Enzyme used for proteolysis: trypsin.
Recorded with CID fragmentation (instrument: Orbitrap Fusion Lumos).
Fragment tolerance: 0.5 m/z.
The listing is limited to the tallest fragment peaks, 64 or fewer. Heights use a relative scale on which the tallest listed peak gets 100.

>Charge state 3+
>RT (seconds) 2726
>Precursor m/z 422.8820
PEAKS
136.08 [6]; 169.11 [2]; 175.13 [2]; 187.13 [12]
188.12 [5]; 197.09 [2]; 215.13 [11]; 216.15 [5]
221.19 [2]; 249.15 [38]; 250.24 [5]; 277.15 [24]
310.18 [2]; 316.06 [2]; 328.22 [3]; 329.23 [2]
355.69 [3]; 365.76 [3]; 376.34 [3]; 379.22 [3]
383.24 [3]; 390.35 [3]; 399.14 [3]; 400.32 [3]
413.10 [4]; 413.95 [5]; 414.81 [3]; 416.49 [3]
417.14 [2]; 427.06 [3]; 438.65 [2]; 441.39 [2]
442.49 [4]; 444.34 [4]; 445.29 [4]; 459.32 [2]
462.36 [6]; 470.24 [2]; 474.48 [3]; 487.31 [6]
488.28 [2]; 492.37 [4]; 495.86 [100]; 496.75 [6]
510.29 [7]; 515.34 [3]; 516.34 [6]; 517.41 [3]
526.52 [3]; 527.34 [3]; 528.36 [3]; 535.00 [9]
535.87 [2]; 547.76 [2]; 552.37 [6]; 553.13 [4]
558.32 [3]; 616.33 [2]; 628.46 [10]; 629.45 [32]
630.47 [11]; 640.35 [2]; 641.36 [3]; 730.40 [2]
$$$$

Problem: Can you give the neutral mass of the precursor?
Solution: 1265.624 Da, found by subtracting 1.00728 from the m/z and multiplying the difference by 3.

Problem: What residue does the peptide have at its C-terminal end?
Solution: Arginine, i.e. R.

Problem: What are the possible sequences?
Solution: YLFLTAMHDR
Assignment confidence: very strong

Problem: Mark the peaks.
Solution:
495.86 y8++
249.15 a2+
629.45 y5+
277.15 b2+
630.47 y5+ M+1
558.32 y4+
175.13 y1+
730.40 y6+

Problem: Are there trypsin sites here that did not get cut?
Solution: There are none.